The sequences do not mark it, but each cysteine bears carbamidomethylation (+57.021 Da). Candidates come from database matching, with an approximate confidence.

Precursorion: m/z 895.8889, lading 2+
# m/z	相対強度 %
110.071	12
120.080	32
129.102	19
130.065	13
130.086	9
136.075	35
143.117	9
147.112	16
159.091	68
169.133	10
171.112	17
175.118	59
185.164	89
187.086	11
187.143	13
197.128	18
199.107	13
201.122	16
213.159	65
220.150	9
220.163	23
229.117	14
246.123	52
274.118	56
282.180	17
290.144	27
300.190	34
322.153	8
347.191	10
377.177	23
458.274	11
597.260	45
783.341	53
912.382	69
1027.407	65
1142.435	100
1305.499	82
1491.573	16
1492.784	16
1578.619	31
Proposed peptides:
1) VLSWYDN(deam)EWGYSN(deam)R (0.99)
Chemical formula: C82H107N19O27
Calculated mass: 1789.7584 Da
Precursor mass error: +2.7 ppm
Measured neutral mass: 1789.763 Da
Explained peaks: 136.075 (imm(Y)), 159.091 (imm(W)), 175.118 (y1), 185.164 (a2), 201.122 (internal LS), 213.159 (b2), 246.123 (internal SW-CO), 274.118 (internal SW), 282.180 (b3-H2O), 290.144 (y2), 300.190 (b3), 377.177 (y3), 597.260 (y5), 783.341 (y6), 912.382 (y7), 1027.407 (y8), 1142.435 (y9), 1305.499 (y10), 1491.573 (y11), 1578.619 (y12)

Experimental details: Recorded for this sample: organism: Homo sapiens; material: ancient dental calculus; protein fraction: insoluble (GuHCl). The sample was digested using trypsin.